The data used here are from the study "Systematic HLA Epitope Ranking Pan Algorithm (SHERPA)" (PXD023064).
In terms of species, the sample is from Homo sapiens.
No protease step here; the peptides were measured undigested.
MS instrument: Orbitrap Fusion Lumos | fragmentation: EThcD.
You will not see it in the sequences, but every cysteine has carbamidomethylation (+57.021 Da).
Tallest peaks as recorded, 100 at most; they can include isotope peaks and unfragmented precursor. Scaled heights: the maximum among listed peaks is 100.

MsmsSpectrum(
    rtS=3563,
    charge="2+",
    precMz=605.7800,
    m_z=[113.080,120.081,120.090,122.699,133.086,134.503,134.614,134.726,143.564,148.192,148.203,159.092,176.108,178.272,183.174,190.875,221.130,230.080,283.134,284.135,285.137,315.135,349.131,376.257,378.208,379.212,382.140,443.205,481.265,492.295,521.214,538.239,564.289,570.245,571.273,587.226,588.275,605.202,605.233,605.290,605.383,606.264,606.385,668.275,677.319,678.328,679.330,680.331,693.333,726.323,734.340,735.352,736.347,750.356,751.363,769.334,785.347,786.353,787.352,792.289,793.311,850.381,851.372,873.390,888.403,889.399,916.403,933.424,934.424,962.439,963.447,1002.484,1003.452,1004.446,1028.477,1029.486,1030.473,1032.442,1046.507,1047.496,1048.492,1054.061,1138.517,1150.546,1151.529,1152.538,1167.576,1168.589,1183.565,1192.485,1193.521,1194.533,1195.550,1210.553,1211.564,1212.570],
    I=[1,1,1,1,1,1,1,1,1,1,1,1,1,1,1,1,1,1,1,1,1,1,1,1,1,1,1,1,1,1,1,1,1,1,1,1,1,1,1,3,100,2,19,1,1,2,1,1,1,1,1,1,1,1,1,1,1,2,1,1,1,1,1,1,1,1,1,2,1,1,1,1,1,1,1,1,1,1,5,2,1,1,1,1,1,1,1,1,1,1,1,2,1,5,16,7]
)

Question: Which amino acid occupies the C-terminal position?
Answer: The residue is tyrosine (Y).

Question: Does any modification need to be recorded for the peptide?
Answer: The answer is no.

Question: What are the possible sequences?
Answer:
#1 FTPDGNHFLY: 0.99

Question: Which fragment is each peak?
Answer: y(5) = 693.333, y(6) = 750.356, y(8) = 962.439, z(5) = 677.319, z(6) = 734.340, b(7) = 769.334, b(8) = 916.403, c(7) = 786.353, c(8) = 933.424, c(9) = 1046.507, z(5)+H = 678.328, z(6)+H = 735.352, c(7)-H = 785.347, a(2) = 221.130, a(8) = 888.403, precursor = 1210.553, internal PDGNH = 521.214, immonium F = 120.081, z(5)+H iso1 = 679.330, z(5)+H iso2 = 680.331, y(6) iso1 = 751.363, c(7) iso1 = 787.352, a(8) iso1 = 889.399, c(8) iso1 = 934.424, y(8) iso1 = 963.447

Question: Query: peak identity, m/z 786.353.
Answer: Ion: c(7). m/z: 786.353. Corresponds to the first 7 residues (FTPDGNH), charge 1+.